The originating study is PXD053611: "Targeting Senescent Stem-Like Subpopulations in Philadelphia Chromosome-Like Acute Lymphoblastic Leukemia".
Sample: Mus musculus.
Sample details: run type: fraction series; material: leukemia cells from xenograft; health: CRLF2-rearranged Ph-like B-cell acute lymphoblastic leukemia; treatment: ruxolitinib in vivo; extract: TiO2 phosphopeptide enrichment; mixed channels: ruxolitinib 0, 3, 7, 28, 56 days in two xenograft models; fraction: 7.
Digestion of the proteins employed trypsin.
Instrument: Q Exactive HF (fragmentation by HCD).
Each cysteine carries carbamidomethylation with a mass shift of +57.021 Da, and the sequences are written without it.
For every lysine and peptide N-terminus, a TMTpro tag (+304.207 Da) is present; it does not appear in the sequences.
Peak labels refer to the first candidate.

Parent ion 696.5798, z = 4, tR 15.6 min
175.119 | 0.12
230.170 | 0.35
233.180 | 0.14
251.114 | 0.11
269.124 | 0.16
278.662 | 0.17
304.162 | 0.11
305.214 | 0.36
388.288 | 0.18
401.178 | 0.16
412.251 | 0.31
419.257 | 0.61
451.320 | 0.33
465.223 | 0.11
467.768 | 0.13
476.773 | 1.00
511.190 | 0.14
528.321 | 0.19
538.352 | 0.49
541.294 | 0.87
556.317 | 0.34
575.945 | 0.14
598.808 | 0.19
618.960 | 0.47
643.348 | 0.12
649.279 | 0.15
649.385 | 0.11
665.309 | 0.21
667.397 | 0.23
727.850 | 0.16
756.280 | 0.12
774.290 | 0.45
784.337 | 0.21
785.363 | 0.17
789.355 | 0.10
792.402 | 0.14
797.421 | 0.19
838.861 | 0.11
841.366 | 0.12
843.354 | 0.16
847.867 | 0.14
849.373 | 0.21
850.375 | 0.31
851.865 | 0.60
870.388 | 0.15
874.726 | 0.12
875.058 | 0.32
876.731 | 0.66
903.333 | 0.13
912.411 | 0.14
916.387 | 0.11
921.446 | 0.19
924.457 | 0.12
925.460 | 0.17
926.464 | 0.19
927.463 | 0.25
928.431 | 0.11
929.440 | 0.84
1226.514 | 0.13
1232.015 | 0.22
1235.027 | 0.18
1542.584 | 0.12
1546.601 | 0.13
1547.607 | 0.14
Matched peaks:
b2++	278.662
tag ion	305.214
internal DER	401.178
y4++	412.251
b1	419.257
y1	451.320
b6++	465.223
y5-H2O++	467.768
y5++	476.773
a2	528.321
y2	538.352
y6++	541.294
b2	556.317
y11+++	575.945
y7++	598.808
y12+++	618.960
b3	643.348
y3-H2O	649.385
b9++	665.309
y3	667.397
y9++	727.850
y10++	785.363
b12-NH3++	843.354
b12++	851.865
b6-NH3	912.411
b13++	916.387
precursor+++	928.431
b6	929.440
Likeliest peptide: NHSGNDERDEEDEERESK (0.99)
Formula: C98[13C]14H177N31[15N]4O47
Precursor error: +0.5 ppm
From protein: PHD finger protein 6 (Phf6, Q9D4J7)
Species: Mus musculus
Measured neutral mass: 2782.290 Da
Order not fixed by the main ion series: G4-D6